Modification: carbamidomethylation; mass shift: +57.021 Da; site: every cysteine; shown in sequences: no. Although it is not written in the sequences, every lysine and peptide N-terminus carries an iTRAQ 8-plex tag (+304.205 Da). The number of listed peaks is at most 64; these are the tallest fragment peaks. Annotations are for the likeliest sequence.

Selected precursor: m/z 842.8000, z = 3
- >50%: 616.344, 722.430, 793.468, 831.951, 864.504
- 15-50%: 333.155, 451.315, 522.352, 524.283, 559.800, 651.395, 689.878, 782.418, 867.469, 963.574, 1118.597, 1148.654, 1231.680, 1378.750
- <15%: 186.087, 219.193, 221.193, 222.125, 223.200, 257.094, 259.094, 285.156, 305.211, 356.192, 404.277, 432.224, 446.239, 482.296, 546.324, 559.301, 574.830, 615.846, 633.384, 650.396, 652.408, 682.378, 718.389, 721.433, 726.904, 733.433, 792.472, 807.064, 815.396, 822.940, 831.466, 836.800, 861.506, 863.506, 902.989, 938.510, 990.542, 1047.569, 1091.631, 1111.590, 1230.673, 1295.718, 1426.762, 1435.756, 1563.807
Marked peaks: 864.504: y6; 793.468: y5; 722.430: y4; 1231.680: b9; 651.395: y3; 1118.597: b8; 522.352: y2; 451.315: y1; 1378.750: b10; 1148.654: y9; 963.574: y7; 333.155: FGQ internal; 404.277: b1; 1435.756: b11; 1295.718: y10; 1091.631: y8; 990.542: b6; 1047.569: b7; 1563.807: b12; 186.087: GQ internal; 446.239: LFGQ internal; 861.506: b5; 305.211: whole tag; 836.800: precursor-H2O+++; 733.433: b4; 285.156: GQV internal; 432.224: FGQV internal; 356.192: GQVA internal; 633.384: y3-H2O; 546.324: y8++; 482.296: y7++; 574.830: y9++
Candidate: VSLEQEGALFGQVAAAEAK 0.99
Formula: C98[13C]14H184N28[15N]2O35
Calculated mass: 2525.3951 Da
Cleavages seen: 16 of 18
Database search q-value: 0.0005
Protein match: V-SNARE coiled-coil homology domain-containing protein (PTTT1_LOCUS16176, A0A8J9STG0)
Location: 455-473
Organism: Phaeodactylum tricornutum
Precursor neutral mass: 2525.378 Da
Order not shown by the fragments: S2-E4

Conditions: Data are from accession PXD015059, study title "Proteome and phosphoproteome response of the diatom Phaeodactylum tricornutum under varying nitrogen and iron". Organism of origin: Phaeodactylum tricornutum. The proteins underwent trypsin digestion. The instrument used was LTQ Orbitrap Velos.